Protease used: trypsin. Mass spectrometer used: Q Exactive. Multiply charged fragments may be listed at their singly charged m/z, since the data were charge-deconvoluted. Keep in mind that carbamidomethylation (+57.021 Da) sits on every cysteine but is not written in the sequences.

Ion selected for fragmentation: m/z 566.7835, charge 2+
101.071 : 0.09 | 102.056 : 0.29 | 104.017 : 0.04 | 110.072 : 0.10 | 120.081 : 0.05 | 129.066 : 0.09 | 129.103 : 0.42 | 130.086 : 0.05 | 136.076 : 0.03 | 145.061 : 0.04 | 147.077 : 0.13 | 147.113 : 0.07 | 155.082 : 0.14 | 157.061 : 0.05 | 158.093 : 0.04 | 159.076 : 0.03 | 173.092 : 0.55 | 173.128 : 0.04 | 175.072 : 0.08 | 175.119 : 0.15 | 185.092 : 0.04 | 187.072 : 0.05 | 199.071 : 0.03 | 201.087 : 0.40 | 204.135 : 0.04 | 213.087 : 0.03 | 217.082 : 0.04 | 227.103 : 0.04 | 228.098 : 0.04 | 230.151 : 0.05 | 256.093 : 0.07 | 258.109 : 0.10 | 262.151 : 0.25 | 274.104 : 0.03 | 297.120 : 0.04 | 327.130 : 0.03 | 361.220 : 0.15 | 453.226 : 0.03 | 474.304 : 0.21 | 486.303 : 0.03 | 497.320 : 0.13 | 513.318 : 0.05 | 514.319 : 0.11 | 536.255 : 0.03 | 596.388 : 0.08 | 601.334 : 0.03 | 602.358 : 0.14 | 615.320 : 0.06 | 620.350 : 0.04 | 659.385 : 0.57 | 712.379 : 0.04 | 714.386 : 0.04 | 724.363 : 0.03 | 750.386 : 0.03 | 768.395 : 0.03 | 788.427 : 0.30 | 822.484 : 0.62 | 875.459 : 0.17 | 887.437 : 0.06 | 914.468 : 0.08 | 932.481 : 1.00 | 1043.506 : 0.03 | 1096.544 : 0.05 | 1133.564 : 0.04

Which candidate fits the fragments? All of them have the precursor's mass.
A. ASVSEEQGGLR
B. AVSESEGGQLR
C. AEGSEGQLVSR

(C)
Matched fragment ions of the b and y series: 2 for A, 1 for B and 11 for C.

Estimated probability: 99%
Peaks accounted for:
* 175.12 = y1
* 262.15 = y2
* 361.22 = y3
* 474.30 = y4
* 602.36 = y5
* 659.39 = y6
* 788.43 = y7
* 875.46 = y8
* 932.48 = y9
* 201.09 = b2
* 258.11 = b3
* 158.09 = y1-NH3
* 914.47 = y9-H2O
* 1043.51 = y10-H2O
* 327.13 = b4-H2O
* 173.09 = a2
* 145.06 = int GS
* 159.08 = int EG-CO
* 187.07 = int EG
* 199.07 = int SE-H2O
* 217.08 = int SE
* 256.09 = int EGS-H2O
* 274.10 = int EGS
* 101.07 = immonium Q
* 102.06 = immonium E